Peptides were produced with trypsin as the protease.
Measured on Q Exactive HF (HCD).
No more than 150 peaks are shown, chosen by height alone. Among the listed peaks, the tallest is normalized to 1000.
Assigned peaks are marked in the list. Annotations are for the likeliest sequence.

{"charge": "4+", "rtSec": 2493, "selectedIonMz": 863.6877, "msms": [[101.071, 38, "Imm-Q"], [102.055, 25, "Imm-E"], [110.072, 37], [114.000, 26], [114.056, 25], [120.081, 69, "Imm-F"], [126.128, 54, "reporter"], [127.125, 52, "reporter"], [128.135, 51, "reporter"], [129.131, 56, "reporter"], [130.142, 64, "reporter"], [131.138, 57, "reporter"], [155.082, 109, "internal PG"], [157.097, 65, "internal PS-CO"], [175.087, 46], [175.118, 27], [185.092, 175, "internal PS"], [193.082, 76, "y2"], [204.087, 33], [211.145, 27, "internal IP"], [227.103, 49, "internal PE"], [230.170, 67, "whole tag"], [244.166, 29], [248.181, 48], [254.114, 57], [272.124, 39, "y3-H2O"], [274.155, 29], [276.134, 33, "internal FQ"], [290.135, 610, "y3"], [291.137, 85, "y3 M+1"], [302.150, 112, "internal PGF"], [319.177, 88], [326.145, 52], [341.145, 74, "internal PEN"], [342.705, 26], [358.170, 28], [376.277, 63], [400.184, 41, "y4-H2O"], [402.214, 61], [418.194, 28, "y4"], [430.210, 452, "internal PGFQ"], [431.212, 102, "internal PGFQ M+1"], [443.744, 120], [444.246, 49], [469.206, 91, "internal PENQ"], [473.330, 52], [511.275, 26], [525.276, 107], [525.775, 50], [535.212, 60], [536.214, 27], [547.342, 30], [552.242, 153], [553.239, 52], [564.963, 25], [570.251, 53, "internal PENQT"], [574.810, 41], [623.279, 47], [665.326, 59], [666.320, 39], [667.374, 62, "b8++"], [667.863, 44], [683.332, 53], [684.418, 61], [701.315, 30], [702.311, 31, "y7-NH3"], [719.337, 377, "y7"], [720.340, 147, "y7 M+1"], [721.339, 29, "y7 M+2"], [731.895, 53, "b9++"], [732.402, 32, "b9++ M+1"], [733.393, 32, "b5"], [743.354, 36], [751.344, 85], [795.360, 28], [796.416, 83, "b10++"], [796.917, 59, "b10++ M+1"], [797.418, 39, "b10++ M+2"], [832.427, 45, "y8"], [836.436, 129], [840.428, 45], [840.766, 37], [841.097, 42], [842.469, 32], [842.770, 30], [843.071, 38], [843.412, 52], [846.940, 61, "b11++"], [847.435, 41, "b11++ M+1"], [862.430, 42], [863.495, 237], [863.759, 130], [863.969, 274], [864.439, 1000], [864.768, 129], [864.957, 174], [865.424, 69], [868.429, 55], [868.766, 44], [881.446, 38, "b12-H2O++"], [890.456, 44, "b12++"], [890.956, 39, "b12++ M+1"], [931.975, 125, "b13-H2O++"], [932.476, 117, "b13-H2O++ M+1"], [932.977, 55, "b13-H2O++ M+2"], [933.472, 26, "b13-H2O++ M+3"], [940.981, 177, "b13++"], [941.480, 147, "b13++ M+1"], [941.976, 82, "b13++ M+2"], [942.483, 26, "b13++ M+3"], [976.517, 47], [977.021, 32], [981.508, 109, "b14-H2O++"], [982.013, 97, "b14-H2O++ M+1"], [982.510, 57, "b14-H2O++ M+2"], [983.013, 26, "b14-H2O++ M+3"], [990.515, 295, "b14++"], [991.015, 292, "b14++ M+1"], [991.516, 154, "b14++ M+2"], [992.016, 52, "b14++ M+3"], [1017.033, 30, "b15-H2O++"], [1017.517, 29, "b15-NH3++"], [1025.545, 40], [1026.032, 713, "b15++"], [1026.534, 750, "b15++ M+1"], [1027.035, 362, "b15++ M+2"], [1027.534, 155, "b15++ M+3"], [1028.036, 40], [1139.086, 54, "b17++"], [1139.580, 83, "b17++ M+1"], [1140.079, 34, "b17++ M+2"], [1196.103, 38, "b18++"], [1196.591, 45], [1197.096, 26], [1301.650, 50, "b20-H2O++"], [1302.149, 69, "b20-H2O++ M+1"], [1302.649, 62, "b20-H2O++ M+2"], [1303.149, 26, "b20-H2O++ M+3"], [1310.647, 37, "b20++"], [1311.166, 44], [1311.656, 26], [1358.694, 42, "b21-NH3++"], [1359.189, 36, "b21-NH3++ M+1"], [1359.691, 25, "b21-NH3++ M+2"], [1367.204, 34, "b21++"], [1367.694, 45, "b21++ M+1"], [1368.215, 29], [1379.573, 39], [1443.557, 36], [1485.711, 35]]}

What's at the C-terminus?
Serine (S).

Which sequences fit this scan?
1. (tmt)-SLSSEENK(tmt)EETSTVAPENQTIPGFQPSS - 99%

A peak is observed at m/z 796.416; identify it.
m/z 796.416 = b10++; the first 10 residues (SLSSEENKEE), charge 2+.

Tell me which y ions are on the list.
y2, y3, y4, y7 and y8.

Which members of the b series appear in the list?
b5, b8, b9, b10, b11, b12, b13, b14, b15, b17, b18, b20 and b21.

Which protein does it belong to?
Steroid receptor RNA activator 1 (Sra1, G3V8C6), residues 205 to 232.